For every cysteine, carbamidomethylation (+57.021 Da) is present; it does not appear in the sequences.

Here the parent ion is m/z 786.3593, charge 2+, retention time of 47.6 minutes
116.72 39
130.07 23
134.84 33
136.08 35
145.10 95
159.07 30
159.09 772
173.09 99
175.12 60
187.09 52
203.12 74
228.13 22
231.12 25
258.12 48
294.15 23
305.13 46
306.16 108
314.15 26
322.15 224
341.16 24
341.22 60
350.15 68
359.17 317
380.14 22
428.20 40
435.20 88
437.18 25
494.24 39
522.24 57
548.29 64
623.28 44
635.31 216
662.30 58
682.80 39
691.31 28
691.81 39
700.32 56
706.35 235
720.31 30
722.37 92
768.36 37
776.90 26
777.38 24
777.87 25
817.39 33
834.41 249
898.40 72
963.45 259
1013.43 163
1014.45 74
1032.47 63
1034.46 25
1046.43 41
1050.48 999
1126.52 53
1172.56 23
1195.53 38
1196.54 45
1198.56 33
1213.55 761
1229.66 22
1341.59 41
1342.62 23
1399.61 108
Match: MVQSIDFQTEMSR - very strong, 99%
Mods: none | Elemental formula: C65H106N18O23S2 | Bonds covered: 8 of 12 | Protein match: Nesprin-1 (SYNE1, Q8NF91) | Protein positions: 4883-4895 | Measured neutral mass: 1570.704 Da
Fragment assignments:
116.72 39 ?
130.07 23 ?
134.84 33 ?
136.08 35 ?
145.10 95 ?
159.07 30 ?
159.09 772 ?
173.09 99 ?
175.12 60 y1
187.09 52 ?
203.12 74 a2
228.13 22 internal-VQ
231.12 25 b2
258.12 48 ?
294.15 23 ?
305.13 46 ?
306.16 108 ?
314.15 26 ?
322.15 224 ?
341.16 24 b3-18
341.22 60 ?
350.15 68 ?
359.17 317 b3
380.14 22 ?
428.20 40 b4-18
435.20 88 ?
437.18 25 ?
494.24 39 ?
522.24 57 y4
548.29 64 ?
623.28 44 y5
635.31 216 ?
662.30 58 y11-18^2
682.80 39 ?
691.31 28 ?
691.81 39 ?
700.32 56 ?
706.35 235 ?
720.31 30 ?
722.37 92 ?
768.36 37 ?
776.90 26 ?
777.38 24 ?
777.87 25 ?
817.39 33 ?
834.41 249 ?
898.40 72 y7
963.45 259 ?
1013.43 163 y8
1014.45 74 ?
1032.47 63 b9-18
1034.46 25 ?
1046.43 41 ?
1050.48 999 b9
1126.52 53 y9
1172.56 23 ?
1195.53 38 y10-18
1196.54 45 y10-17
1198.56 33 ?
1213.55 761 y10
1229.66 22 ?
1341.59 41 y11
1342.62 23 ?
1399.61 108 ?

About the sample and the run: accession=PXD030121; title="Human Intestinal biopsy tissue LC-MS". The sample is from Homo sapiens. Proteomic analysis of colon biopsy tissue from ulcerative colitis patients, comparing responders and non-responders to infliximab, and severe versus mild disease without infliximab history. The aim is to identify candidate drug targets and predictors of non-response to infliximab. Conditions of this sample: material: colon biopsy tissue; clinical group: severe ulcerative colitis; treatment: none (no infliximab history). Enzyme: trypsin. Instrument: Orbitrap Exploris 480, HCD.